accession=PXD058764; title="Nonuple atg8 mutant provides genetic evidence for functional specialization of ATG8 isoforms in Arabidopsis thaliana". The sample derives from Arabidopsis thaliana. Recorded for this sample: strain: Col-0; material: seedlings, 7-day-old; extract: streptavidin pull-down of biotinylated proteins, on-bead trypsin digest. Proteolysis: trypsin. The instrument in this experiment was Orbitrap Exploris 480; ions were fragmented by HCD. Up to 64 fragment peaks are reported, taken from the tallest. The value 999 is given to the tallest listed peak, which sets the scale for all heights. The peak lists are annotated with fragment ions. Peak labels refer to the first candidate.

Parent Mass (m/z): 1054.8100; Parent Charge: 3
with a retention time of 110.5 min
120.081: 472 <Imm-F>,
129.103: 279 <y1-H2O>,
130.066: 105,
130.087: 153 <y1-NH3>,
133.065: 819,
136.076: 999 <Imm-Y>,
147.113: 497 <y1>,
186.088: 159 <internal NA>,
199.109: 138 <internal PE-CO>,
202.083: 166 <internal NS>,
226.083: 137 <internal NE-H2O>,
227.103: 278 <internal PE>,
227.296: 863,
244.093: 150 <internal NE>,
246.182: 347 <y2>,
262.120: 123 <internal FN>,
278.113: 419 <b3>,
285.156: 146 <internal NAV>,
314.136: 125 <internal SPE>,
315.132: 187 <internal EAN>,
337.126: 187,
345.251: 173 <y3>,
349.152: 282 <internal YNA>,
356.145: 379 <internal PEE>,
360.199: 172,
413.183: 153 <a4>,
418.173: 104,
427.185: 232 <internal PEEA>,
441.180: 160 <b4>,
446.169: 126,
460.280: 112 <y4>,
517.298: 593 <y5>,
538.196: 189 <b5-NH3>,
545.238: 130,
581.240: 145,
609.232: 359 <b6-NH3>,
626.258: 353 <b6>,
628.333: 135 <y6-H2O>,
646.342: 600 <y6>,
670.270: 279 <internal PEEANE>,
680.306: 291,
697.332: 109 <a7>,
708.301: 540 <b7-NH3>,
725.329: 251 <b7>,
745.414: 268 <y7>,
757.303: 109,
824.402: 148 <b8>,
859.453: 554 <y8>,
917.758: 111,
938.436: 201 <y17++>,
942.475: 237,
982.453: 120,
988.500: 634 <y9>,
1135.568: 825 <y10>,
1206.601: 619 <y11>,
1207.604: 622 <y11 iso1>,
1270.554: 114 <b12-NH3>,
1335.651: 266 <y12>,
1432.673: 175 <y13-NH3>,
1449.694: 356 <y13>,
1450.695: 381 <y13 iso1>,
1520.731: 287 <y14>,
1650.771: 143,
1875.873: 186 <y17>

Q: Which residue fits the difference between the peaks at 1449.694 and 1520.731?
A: Spacing 71.037 -> alanine (A), residue mass 71.037.

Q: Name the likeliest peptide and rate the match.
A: GGYYNAVVDFNSPEEANEAFENVEGDVVK (confident, 99%)

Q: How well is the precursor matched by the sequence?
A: From the calculated m/z, 1054.8107, an error of -0.6 ppm follows.

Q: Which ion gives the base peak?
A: Identity of m/z 136.076: Imm-Y - the immonium ion of tyrosine.